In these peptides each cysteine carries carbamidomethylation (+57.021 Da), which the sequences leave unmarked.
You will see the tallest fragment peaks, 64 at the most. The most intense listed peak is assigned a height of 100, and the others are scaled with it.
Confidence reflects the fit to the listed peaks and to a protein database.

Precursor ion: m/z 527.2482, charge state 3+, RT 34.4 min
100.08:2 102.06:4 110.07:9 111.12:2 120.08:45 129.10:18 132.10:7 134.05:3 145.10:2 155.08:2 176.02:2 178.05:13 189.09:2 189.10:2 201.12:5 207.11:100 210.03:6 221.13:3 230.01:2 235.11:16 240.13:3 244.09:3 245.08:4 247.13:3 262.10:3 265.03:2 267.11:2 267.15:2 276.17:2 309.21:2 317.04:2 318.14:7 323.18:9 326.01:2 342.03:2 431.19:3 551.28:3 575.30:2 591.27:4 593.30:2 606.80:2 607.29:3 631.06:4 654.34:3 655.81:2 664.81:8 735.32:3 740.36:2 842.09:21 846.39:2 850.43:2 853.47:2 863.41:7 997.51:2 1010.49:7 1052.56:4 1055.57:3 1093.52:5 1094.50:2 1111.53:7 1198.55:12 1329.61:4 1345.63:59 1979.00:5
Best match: SFFSTFKEKESQD
Match confidence: almost certain
Also possible: none in contention
Precursor error: +1.6 ppm
Intensity explained: 62%
Organism: Homo sapiens
Precursor neutral mass: 1578.723 Da
Peaks accounted for:
| m/z | ion |
|---|---|
| 134.05 | y1 |
| 262.10 | y2 |
| 735.32 | y6 |
| 863.41 | y7 |
| 1010.49 | y8 |
| 1111.53 | y9 |
| 1198.55 | y10 |
| 1345.63 | y11 |
| 235.11 | b2 |
| 244.09 | y2-H2O |
| 245.08 | y2-NH3 |
| 846.39 | y7-NH3 |
| 1093.52 | y9-H2O |
| 1094.50 | y9-NH3 |
| 591.27 | y10-NH3^2 |
| 664.81 | y11-NH3^2 |
| 207.11 | a2 |
| 189.09 | internal ST |
| 276.17 | internal FK |
| 102.06 | immonium E |
| 120.08 | immonium F |

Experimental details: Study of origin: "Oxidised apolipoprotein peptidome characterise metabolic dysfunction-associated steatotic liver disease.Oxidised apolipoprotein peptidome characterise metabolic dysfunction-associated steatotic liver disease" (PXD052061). The sample was prepared from Homo sapiens. The sample: material: serum. Protease treatment was omitted before the peptides were measured. Instrument = Q Exactive.